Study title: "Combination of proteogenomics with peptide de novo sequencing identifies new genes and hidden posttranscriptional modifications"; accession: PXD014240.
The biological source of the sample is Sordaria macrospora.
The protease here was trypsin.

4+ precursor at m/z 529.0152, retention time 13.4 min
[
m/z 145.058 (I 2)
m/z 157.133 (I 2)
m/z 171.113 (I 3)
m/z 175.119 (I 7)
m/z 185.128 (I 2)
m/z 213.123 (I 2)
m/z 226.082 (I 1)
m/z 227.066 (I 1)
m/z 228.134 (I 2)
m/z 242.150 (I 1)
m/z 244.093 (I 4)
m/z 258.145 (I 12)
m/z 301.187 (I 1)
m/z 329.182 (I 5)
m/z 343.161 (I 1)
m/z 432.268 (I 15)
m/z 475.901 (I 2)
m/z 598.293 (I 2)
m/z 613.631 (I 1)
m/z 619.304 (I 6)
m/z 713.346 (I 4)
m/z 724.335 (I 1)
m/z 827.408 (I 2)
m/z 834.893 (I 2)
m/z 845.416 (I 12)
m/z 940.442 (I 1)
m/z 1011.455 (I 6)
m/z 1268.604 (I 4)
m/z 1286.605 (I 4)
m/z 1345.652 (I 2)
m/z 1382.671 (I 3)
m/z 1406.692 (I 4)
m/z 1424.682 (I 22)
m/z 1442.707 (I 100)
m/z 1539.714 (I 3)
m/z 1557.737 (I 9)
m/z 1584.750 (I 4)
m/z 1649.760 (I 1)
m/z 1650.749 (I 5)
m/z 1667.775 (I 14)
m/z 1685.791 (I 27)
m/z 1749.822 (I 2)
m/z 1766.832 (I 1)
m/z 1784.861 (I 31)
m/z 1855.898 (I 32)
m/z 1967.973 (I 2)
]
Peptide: SGLAVQDPSQREPNSDTRR
Probability correct: 0.99
PTMs: none
Molecular formula: C84H141N31O33
Calculated mass: 2112.0308 Da
Precursor error: +0.4 ppm
Protein match: UBX domain-containing protein 1 (SMACR_03176, A0A8S8ZYP6)
Protein positions: 137-155
Taxon: Sordaria macrospora
Order taken from the database: S1-G2, S9-E12, P13-D16, T17-R18
Fragment assignments: 1442.707 = y12; 1855.898 = y16; 1784.861 = y15; 1685.791 = y14; 432.268 = y3; 1667.775 = y14-H2O; 258.145 = b3; 845.416 = y7; 1557.737 = y13; 175.119 = y1; 619.304 = y16+++; 329.182 = b4; 713.346 = y12-NH3++; 244.093 = int. QD; 171.113 = int. GL; 1539.714 = y13-H2O; 598.293 = int. PSQRE; 145.058 = b2; 1345.652 = y11; 185.128 = int. LA; 157.133 = int. LA-CO; 228.134 = int. VQ; 834.893 = y14-NH3++; 827.408 = y7-H2O; 343.161 = int. VQD; 242.150 = int. GLA; 301.187 = a4